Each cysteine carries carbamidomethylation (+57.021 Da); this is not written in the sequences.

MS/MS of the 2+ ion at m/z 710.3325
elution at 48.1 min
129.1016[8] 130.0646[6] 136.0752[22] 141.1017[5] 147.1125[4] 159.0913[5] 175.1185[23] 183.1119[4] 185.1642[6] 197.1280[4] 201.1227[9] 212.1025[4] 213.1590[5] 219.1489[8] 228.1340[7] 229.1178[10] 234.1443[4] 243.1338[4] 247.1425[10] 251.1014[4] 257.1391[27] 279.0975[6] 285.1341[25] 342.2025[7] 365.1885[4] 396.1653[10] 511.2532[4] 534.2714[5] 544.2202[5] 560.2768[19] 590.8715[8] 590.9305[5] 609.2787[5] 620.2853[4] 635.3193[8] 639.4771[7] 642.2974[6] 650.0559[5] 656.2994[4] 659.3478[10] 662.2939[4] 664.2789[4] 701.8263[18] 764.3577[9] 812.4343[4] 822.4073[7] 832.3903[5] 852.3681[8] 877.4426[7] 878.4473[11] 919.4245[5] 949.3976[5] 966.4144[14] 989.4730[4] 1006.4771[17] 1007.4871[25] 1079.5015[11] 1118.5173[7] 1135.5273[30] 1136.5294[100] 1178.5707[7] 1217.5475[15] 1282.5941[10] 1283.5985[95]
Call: HFEELETIMDR
Match confidence: 99%
Other candidates: none in contention
Molecular formula: C61H94N16O21S | Calculated mass: 1418.6500 Da | Error: +0.3 ppm | Matched intensity: 24% | Backbone bonds with an ion: 8 of 10 | Residues the ladder does not order: I8-D10
Peak labels: 175.1185 y1; 534.2714 y4; 635.3193 y5; 764.3577 y6; 877.4426 y7; 1006.4771 y8; 1135.5273 y9; 1282.5941 y10; 285.1341 b2; 656.2994 b5; 396.1653 b3-H2O; 257.1391 a2

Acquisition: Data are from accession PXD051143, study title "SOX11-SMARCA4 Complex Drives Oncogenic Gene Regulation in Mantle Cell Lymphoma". Organism: Homo sapiens. Proteins were proteolysed with trypsin. For these measurements the instrument was Orbitrap Fusion Lumos and fragmentation was done by HCD.